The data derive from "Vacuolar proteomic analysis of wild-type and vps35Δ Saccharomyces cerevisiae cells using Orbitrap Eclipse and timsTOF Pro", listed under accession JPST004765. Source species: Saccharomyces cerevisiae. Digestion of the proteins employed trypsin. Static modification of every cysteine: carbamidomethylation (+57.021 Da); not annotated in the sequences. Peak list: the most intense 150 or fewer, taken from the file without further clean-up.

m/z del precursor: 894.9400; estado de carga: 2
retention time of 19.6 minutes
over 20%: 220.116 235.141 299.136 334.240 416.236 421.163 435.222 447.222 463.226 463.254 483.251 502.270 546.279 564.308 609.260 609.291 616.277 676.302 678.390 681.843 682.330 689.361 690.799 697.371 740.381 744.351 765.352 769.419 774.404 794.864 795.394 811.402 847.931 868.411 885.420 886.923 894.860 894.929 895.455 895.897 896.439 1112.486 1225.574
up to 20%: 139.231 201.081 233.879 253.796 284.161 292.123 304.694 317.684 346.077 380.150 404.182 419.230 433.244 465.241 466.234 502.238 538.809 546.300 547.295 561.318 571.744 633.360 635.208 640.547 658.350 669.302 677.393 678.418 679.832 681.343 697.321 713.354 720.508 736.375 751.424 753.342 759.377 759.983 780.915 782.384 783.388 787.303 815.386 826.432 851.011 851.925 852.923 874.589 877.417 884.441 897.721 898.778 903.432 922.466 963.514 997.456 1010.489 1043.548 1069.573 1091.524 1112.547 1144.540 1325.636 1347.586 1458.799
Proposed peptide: SLTYVLDESTAFSAER
Certainty: very likely
PTMs: none; Chemical formula: C78H121N19O29; Explained intensity: 22%; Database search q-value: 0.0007; Protein match: Coatomer subunit gamma (SEC21, P32074); Protein positions: 124-139; Organism: Saccharomyces cerevisiae; Order not shown by the fragments: S1-L2, S9-A11, F12-R16
Labelled peaks: 564.308 (b5) | 794.864 (y14^2+) | 1112.486 (y10) | 609.291 (y5) | 447.222 (b4-H2O) | 868.411 (y8) | 1225.574 (y11) | 744.351 (y13^2+) | 774.404 (b7-H2O) | 677.393 (b6) | 284.161 (b3-H2O) | 1091.524 (b10-H2O) | 546.300 (b5-H2O) | 465.241 (b4) | 903.432 (b8-H2O) | 997.456 (y9)